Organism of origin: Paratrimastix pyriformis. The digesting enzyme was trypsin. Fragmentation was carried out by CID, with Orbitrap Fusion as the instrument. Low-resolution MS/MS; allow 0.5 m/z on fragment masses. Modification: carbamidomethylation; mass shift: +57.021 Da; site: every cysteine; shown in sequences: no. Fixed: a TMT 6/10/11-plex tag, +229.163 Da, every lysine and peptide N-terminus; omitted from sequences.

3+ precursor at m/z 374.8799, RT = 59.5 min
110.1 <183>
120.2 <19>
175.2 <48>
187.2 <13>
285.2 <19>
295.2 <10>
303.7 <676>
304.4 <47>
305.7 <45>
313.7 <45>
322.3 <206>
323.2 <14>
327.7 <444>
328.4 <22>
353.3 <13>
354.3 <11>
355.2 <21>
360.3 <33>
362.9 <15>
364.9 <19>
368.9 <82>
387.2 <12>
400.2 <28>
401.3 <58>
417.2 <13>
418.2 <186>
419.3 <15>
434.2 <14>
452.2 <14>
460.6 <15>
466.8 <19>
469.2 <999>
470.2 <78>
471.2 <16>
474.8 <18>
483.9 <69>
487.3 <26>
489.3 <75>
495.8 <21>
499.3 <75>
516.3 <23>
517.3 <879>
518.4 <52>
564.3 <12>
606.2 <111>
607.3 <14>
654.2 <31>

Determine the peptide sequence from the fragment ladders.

Given a precursor m/z of 374.8799 and a charge of 3+, the neutral mass equals 1121.618 Da.

y series read C-terminus first; origin at water plus a proton (19.018):
y1 175.2: +156.2 = R
y2 322.3: +147.1 = F
y3 469.2: +146.9 = F
y4 606.2: +137.0 = H
What is left from the last y ion to MH+: 516.4 = a gap that fits M + R, or T + W, after taking off the terminal +229.16 (order open)

b ladder (N-terminus first), start = proton (1.007):
b2 418.2: +417.2 = a gap that fits G + M, or S + T, after taking off the terminal +229.16 (order open)
b3 517.3: +99.1 = V
b4 654.2: +136.9 = H
What is left from the last b ion to MH+ less water: 450.4 = an open gap

Putting the steps together: {417.2}VHFFR. This is not a full sequence.

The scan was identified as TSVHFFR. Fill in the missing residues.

(+229.16)-TS weighs 417.243, for the gap of 417.2.
Whole peptide: calculated 1121.618 Da, measured 1121.618.

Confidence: 99%
Annotated peaks: 110.1 -> imm H; 175.2 -> y1; 303.7 -> y4²⁺; 322.3 -> y2; 327.7 -> b4²⁺; 368.9 -> prec-H2O³⁺; 400.2 -> b2-H2O; 418.2 -> b2; 419.3 -> b2 iso1; 469.2 -> y3; 470.2 -> y3 iso1; 489.3 -> a3; 499.3 -> b3-H2O; 517.3 -> b3; 518.4 -> b3 iso1; 606.2 -> y4; 607.3 -> y4 iso1; 654.2 -> b4